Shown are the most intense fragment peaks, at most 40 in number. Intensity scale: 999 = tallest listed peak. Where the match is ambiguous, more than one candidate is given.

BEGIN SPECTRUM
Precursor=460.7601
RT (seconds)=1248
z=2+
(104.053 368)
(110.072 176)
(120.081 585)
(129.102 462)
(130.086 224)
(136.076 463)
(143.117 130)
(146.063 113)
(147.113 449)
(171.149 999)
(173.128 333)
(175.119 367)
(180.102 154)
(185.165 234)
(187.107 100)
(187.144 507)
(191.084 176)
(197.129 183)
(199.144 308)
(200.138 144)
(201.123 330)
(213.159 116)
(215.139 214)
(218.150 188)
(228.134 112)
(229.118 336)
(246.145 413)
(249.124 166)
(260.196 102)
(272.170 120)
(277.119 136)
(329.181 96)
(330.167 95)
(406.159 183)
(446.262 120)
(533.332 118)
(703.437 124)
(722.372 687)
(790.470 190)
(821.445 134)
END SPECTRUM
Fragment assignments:
mz,ion
147.113,y1
218.150,y2
446.262,y4
722.372,y6
821.445,y7
199.144,b2
129.102,y1-H2O
130.086,y1-NH3
200.138,y2-H2O
201.123,y2-NH3
171.149,a2
406.159,internal-FEE
120.081,immonium F
Proposed peptides:
- VVFEEVAK 98%
Mods: none | Elemental formula: C43H69N9O13 | Theoretical neutral mass: 919.5015 Da | Error: +4.5 ppm | Matched intensity: 46% | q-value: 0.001 | Precursor neutral mass: 919.506 Da

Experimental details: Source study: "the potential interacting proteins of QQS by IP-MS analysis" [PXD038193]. Organism(s): Arabidopsis thaliana. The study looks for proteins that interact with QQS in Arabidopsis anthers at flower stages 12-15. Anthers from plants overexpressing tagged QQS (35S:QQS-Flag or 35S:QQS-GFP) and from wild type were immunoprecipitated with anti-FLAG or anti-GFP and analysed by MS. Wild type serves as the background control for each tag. Recorded for this sample: material: anthers; time: flower stage 12-15; genotype: QQS overexpression (35S:QQS-Flag); extract: anti-FLAG immunoprecipitation. Proteolytic enzyme: trypsin. Recorded with HCD fragmentation (instrument: LTQ).